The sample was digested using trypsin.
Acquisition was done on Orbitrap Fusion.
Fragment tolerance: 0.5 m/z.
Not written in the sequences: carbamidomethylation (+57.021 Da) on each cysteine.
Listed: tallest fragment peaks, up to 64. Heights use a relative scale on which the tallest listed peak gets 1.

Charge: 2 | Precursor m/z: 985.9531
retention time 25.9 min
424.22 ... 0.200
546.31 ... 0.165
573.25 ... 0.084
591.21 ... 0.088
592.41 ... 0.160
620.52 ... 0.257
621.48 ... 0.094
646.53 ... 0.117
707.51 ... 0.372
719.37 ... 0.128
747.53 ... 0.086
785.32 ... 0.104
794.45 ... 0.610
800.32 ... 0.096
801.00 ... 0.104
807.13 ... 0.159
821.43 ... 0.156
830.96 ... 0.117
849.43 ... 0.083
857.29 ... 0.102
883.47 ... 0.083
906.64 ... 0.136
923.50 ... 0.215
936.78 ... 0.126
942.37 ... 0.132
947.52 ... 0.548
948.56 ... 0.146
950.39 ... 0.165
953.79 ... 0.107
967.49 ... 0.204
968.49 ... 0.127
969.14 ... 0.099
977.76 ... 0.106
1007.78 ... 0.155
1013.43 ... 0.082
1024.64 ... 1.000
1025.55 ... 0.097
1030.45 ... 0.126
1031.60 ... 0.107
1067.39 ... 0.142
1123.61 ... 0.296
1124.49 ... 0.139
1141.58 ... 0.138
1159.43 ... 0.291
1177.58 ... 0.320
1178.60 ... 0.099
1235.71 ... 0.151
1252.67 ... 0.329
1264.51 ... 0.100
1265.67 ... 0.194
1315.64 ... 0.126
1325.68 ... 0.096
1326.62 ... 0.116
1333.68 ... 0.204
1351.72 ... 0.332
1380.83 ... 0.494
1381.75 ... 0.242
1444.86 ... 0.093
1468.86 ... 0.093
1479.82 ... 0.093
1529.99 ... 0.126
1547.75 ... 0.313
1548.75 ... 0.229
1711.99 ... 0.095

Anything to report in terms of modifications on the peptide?
Yes. Modification entry: oxidation on M4.

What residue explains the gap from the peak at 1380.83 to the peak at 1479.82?
The separation is 98.99, consistent with valine (V) at residue mass 99.07.

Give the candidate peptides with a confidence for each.
ASDM(+15.99)AVQEVTESSPVYNK (0.99)

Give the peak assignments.
424.22 = y3, 620.52 = y5, 707.51 = y6, 794.45 = y7, 923.50 = y8, 1024.64 = y9, 1123.61 = y10, 1252.67 = y11, 1380.83 = y12, 1479.82 = y13, 849.43 = y15^2, 591.21 = b6, 719.37 = b7, 947.52 = b9, 1177.58 = b11, 1264.51 = b12, 1351.72 = b13, 1547.75 = b15, 573.25 = b6-18, 1030.45 = b10-18, 1333.68 = b13-18, 621.48 = y5 M+1, 948.56 = b9 M+1, 1025.55 = y9 M+1, 1124.49 = y10 M+1, 1178.60 = b11 M+1, 1381.75 = y12 M+1, 1548.75 = b15 M+1